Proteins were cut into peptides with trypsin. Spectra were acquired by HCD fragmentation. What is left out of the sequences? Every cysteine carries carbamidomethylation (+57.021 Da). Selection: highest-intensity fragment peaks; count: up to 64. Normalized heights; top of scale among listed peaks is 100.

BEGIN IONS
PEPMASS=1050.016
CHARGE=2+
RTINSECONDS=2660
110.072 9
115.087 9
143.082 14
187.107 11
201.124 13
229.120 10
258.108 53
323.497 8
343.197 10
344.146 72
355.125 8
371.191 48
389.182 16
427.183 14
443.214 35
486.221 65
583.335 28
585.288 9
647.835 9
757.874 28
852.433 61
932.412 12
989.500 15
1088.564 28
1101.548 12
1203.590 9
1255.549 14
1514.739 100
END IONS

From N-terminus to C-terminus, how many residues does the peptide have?
It has 18 residues.

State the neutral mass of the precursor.
Evaluating 2 × (m/z − 1.00728) gives 2098.017 Da.

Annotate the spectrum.
583.335 -> y4; 852.433 -> y7; 989.500 -> y8; 1088.564 -> y9; 1203.590 -> y10; 1514.739 -> y13; 757.874 -> y13++; 143.082 -> b1; 258.108 -> b2; 371.191 -> b3; 486.221 -> b4; 585.288 -> b5; 115.087 -> a1; 343.197 -> a3; 201.124 -> int. DI-CO; 229.120 -> int. DI; 344.146 -> int. DID; 427.183 -> int. DVPD; 443.214 -> int. DIDV; 110.072 -> imm(H)

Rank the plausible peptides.
(+43.01)-VDIDVPDVDVHGPDWHLK (prob. 0.90)

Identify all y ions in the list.
y4, y7, y8, y9, y10 and y13.

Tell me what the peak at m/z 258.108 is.
m/z 258.108: b2, the first 2 residues (VD), charge 1+.